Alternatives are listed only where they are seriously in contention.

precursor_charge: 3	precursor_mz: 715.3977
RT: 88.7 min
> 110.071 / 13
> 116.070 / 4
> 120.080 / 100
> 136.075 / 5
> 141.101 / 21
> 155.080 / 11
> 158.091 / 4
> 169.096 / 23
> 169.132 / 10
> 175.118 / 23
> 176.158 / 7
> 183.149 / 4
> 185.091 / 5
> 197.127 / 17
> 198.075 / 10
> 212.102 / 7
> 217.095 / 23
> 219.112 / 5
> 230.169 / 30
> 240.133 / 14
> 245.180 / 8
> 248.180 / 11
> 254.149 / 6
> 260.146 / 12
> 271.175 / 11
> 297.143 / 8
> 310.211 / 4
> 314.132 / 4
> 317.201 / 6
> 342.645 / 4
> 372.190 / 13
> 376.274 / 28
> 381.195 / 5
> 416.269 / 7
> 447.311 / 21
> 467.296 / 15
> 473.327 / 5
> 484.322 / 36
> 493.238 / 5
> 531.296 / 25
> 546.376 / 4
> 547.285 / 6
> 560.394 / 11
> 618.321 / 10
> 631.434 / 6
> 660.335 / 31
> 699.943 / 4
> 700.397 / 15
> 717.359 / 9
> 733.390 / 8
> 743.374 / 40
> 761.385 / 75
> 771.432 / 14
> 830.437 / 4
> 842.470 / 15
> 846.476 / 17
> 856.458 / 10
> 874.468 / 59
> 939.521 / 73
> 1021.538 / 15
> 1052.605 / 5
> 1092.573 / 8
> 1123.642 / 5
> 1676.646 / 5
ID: [TMT6plex]-SVDETLFALPAASEPVIR (confident)
Mods: a TMT 6/10/11-plex tag on the N-terminus
Elemental formula: C94[13C]4H159N22[15N]O30
Mass error: -0.7 ppm
Matched intensity: 73%
Bond coverage: 14 of 17
Taxon: Homo sapiens
Stretches of unproven order: S13-E14, P15-I17
Annotated peaks: imm. F at 120.080, internal-PA-CO at 141.101, y1-NH3 at 158.091, internal-PA at 169.096, internal-PV-CO at 169.132, y1 at 175.118, internal-PV at 197.127, internal-FA at 219.112, cleaved tag at 230.169, internal-PAA at 240.133, y2-NH3 at 271.175, internal-PVI at 310.211, internal-SEP at 314.132, b1 at 317.201, b2 at 416.269, y4-NH3 at 467.296, y4 at 484.322, b3 at 531.296, b4 at 660.335, y6 at 700.397, a5 at 733.390, b5-H2O at 743.374, b5 at 761.385, y7 at 771.432, y8 at 842.470, a6 at 846.476, b6-H2O at 856.458, b6 at 874.468, y9 at 939.521, b7 at 1021.538, y10 at 1052.605, b8 at 1092.573, y11 at 1123.642

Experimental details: Taxon: Homo sapiens. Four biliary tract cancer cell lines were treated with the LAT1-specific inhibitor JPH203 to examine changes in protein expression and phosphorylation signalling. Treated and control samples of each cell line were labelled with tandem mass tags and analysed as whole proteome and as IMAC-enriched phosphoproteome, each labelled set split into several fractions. Sample details: strain: KKU-213; material: biliary tract cancer cells; extract: IMAC phosphopeptide enrichment. Proteolysis was carried out with trypsin. Tandem mass spectra were obtained on Q Exactive.